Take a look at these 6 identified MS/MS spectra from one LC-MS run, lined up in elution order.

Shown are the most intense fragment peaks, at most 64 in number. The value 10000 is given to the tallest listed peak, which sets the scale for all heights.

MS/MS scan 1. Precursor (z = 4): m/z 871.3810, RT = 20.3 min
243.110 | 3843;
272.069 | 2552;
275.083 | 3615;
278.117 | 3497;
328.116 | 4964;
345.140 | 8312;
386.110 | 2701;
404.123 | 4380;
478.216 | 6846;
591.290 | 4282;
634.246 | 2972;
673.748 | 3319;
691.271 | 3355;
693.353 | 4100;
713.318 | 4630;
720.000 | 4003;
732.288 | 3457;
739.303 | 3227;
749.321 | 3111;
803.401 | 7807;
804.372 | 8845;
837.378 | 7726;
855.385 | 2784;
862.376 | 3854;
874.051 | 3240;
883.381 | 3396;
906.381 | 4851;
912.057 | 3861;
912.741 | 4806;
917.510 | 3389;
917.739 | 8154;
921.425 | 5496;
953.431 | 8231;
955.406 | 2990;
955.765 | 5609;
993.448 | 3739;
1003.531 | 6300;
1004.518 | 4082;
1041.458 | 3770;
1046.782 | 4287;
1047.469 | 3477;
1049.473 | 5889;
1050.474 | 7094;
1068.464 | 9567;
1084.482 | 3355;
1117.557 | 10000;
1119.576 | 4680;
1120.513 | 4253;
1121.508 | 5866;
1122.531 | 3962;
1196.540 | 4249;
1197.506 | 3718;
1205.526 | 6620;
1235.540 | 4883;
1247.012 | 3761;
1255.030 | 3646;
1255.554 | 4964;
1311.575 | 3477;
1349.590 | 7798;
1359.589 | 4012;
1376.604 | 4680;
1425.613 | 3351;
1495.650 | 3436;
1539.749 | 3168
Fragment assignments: 1068.464 (y9); 345.140 (b3); 953.431 (y8); 917.739 (y23+++); 1205.526 (y20++); 328.116 (b3-NH3); 713.318 (y12++); 404.123 (NEC[Carbamidomethyl] internal); 1046.782 (y26+++); 1196.540 (y10); 993.448 (y25+++); 1255.030 (y21++); 1311.575 (y11); 732.288 (b6); 1425.613 (y12); 386.110 (NEC[Carbamidomethyl]-H2O internal)
Ranked matches:
1. TNEC[Carbamidomethyl]NINQVDNNHNNYINDKDNTFNNSEK 0.90
Explained intensity: 28%
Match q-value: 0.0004

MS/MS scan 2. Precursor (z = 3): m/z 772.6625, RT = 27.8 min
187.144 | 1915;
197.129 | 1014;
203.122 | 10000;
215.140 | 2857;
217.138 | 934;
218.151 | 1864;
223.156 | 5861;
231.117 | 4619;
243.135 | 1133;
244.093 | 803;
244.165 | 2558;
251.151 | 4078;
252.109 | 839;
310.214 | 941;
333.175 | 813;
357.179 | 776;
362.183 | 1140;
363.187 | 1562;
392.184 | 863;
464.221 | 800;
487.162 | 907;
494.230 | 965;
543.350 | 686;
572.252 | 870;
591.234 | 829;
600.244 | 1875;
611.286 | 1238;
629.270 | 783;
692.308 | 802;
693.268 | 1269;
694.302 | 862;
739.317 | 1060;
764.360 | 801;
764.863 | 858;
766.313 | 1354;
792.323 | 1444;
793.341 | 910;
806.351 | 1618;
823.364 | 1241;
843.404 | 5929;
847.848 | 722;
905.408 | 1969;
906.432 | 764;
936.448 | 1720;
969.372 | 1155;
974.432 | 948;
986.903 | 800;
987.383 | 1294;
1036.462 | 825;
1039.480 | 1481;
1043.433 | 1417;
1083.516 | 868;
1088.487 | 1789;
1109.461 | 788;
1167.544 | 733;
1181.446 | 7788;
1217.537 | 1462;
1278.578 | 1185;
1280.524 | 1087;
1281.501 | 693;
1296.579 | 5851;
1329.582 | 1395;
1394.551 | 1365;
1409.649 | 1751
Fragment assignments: 203.122 (a2); 1181.446 (y10); 231.117 (b2); 363.187 (y3); 1043.433 (y17++); 1329.582 (b11-H2O); 1394.551 (y12); 766.313 (y13++); 969.372 (y8); 1280.524 (y11); 739.317 (y6); 494.230 (y4); 392.184 (IYD internal); 591.234 (y10++); 1036.462 (b8); 986.903 (y16++); 847.848 (y14++)
Ranked matches:
1. VMIYDYHNVPDDDNMMSEK 0.99
Explained intensity: 34%
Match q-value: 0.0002

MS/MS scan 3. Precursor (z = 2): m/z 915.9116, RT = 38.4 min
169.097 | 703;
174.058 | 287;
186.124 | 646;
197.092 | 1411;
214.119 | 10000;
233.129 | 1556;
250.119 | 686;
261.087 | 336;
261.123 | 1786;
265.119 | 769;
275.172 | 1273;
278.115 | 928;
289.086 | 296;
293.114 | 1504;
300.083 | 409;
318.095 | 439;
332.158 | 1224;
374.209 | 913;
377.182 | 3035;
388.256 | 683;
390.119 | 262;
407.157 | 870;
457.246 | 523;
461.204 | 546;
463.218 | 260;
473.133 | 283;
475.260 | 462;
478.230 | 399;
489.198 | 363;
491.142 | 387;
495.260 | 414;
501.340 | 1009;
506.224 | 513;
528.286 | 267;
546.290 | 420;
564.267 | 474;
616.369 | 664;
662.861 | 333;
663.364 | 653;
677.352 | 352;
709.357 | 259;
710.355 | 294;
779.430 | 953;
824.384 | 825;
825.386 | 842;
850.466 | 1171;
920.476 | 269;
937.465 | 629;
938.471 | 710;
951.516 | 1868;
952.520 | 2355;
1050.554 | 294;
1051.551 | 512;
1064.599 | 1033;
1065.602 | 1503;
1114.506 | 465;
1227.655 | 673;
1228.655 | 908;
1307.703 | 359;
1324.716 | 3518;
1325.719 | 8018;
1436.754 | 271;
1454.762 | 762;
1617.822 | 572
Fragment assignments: 275.172 (y2); 1114.506 (y9); 495.260 (y4); 478.230 (y4-NH3); 491.142 (b4); 261.087 (a2); 289.086 (b2); 174.058 (b1); 473.133 (b4-H2O)
Ranked matches:
1. [Acetyl]-MDSDLIDEEFVYGQK 0.90
Explained intensity: 6%
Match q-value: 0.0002
Probably co-isolated: VNYEPYLTAYDLIGAK (2+, m/z 915.47): 214.119 (b2); 377.182 (b3); 388.256 (y4); 501.340 (y5); 506.224 (b4); 616.369 (y6); 779.430 (y7); 850.466 (y8); 951.516 (y9); 1064.599 (y10); 1227.655 (y11); 1324.716 (y12)

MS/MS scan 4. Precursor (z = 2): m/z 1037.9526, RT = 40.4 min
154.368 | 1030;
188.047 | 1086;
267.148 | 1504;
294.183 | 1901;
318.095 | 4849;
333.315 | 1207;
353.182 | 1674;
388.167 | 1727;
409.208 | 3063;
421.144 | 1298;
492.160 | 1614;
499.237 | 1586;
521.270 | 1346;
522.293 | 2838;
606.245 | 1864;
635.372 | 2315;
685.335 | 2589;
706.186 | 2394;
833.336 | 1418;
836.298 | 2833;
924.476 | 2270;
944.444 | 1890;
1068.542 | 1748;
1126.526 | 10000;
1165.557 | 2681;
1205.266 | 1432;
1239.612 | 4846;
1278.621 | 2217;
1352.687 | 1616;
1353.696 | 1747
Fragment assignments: 1126.526 (y10); 318.095 (b3); 1239.612 (y11); 409.208 (y3); 522.293 (y4); 836.298 (b7); 706.186 (b6-NH3); 635.372 (y5); 924.476 (y8); 294.183 (y2); 1353.696 (y12 isotope); 388.167 (C[Carbamidomethyl]NL internal); 1352.687 (y12)
Ranked matches:
1. SDDMC[Carbamidomethyl]NLISDSSDILDFK 0.99
Explained intensity: 60%
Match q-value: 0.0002

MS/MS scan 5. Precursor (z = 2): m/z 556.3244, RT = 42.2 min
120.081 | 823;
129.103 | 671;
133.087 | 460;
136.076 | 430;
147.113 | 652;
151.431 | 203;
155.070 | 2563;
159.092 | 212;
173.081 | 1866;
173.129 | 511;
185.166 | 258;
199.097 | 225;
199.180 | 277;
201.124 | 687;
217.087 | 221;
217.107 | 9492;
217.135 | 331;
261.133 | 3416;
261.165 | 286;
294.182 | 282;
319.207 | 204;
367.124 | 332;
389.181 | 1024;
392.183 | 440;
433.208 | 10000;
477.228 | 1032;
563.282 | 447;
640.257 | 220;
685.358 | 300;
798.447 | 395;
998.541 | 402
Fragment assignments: 120.081 (Imm-F); 201.124 (b2); 129.103 (y1-H2O); 147.113 (y1); 173.129 (a2); 136.076 (Imm-Y); 798.447 (y6); 685.358 (y5); 294.182 (y2)
Ranked matches:
1. ISILYDIFK 0.90
Explained intensity: 12%
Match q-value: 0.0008

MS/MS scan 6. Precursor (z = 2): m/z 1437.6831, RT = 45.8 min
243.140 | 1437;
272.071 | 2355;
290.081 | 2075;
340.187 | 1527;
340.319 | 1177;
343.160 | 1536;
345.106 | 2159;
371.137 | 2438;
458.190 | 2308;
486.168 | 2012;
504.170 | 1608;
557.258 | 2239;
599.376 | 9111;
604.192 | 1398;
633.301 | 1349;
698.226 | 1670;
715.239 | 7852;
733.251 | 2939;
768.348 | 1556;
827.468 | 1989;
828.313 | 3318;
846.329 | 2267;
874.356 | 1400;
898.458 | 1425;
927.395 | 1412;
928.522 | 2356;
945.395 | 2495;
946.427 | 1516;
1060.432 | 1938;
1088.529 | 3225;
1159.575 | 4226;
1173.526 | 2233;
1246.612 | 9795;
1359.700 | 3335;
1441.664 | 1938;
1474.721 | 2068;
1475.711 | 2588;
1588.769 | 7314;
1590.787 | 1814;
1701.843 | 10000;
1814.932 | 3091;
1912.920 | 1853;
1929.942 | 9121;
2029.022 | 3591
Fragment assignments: 1701.843 (y15); 1246.612 (y11); 1929.942 (y17); 599.376 (y5); 715.239 (b6-H2O); 1588.769 (y14); 1159.575 (y10); 2029.022 (y18); 1359.700 (y12); 828.313 (b7-H2O); 1088.529 (y9); 1814.932 (y16); 733.251 (b6); 945.395 (b8); 371.137 (b3-H2O); 928.522 (y8); 272.071 (b2-H2O); 458.190 (DNDL internal); 846.329 (b7); 1173.526 (b10); 345.106 (DND internal); 290.081 (b2); 1474.721 (y13); 486.168 (b4-H2O); 827.468 (y7); 1060.432 (b9); 1912.920 (y17-NH3); 504.170 (b4); 343.160 (NDL internal); 340.187 (PEI internal); 927.395 (b8-H2O)
Ranked matches:
1. EC[Carbamidomethyl]VDNDLVDILNDISAC[Carbamidomethyl]TNNPEIIK 0.99
Explained intensity: 84%
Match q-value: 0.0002

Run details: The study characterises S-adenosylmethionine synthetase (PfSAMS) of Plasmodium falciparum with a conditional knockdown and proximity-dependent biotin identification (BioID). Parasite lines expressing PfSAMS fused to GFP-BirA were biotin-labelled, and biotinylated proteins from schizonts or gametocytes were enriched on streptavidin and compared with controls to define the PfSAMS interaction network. Sample details: organism: Plasmodium falciparum; strain: NF54; extract: streptavidin pull-down of biotinylated proteins; method: nanoLC-MS/MS Orbitrap Exploris 480 DDA positive mode. The protein sample was treated with trypsin for digestion. Frag. method: HCD.